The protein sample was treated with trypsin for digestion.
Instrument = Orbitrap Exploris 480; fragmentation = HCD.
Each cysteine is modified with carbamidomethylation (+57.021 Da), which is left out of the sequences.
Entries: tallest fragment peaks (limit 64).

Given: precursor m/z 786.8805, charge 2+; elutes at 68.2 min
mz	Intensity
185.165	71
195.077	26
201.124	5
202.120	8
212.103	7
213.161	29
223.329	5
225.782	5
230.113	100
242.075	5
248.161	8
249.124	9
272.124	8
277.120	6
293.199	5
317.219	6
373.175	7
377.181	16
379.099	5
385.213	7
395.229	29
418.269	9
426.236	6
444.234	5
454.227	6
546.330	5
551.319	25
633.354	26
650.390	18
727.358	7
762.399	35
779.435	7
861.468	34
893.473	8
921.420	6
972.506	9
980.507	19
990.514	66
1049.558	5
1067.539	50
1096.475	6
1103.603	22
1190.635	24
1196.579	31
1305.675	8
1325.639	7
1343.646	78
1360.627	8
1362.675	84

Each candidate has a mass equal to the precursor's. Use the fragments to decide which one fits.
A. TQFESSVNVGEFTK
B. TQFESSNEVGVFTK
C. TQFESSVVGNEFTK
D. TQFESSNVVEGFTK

B, namely TQFESSNEVGVFTK. How many b and y ions match? 9 for A, 12 for B, 9 for C and 10 for D.

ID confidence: confident
Peaks accounted for: 248.16 y2 +TK, 395.23 y3 +F, 551.32 y5 +GV, 650.39 y6 +V, 779.44 y7 +E, 893.47 y8 +N, 980.51 y9 +S, 1067.54 y10 +S, 1196.58 y11 +E, 1343.65 y12 +F, 230.11 b2 +TQ, 377.18 b3 +F, 633.35 y6-NH3, 762.40 y7-NH3, 1325.64 y12-H2O, 727.36 y13-H2O^2+, 212.10 b2-H2O, 202.12 a2, 249.12 int(FT), 277.12 int(FE)